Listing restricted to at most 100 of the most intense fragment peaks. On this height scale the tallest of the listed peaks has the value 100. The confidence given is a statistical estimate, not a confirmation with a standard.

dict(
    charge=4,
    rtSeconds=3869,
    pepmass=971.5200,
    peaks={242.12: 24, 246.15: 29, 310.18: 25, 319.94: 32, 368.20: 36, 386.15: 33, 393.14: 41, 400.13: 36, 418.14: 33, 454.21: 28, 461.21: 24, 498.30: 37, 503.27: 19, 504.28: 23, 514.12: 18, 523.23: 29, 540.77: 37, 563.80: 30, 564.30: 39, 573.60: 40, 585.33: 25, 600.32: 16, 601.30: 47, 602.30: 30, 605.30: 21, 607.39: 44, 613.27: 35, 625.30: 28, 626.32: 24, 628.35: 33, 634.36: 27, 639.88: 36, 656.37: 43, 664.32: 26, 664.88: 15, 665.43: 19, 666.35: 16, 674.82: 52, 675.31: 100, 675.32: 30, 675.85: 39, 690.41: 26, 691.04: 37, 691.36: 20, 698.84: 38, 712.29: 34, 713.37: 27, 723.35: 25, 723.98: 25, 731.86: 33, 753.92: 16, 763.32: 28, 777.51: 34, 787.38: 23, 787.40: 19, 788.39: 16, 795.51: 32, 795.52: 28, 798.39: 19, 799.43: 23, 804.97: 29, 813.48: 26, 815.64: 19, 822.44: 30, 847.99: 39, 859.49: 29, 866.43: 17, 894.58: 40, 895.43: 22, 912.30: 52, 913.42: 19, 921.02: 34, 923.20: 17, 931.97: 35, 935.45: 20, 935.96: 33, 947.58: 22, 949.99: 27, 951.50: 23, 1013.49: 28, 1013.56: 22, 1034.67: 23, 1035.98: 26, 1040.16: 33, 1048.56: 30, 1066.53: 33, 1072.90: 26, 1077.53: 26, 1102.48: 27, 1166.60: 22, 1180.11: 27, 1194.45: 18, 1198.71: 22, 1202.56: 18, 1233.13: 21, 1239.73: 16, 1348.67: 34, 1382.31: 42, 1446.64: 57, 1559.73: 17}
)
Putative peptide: ELTWVTGIILAILTVSFGVTGYSLPWDQVGYWAVK - 90%
Modifications: none; Bonds covered: 8 of 34; Order not fixed by the main ion series: E1-G7, I8-T14, V15-V19, T20-L24, P25-Q28, G30-Y31, W32-A33, V34-K35
Assigned peaks:
ion	m/z
y2	246.15
y4	503.27
y11++	674.82
y6	723.35
b7	787.38
y7	822.44
y16++	935.45
b9 or y18++	1013.49
y21++	1180.11
y11	1348.67

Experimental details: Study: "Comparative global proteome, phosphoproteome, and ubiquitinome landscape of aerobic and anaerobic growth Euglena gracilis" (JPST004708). Sample source (organism): Euglena gracilis. Sample conditions: strain: NIES-48; material: cells; treatment: anaerobic (sealed, dark, no shaking, 2 days); medium: nitrogen-free modified Cramer-Myers medium pH 3.5; extract: K-epsilon-GG ubiquitin remnant peptide enrichment; method: timsTOF HT, 60 min gradient, DDA. Digested with trypsin. Fragment tolerance: 0.5 m/z.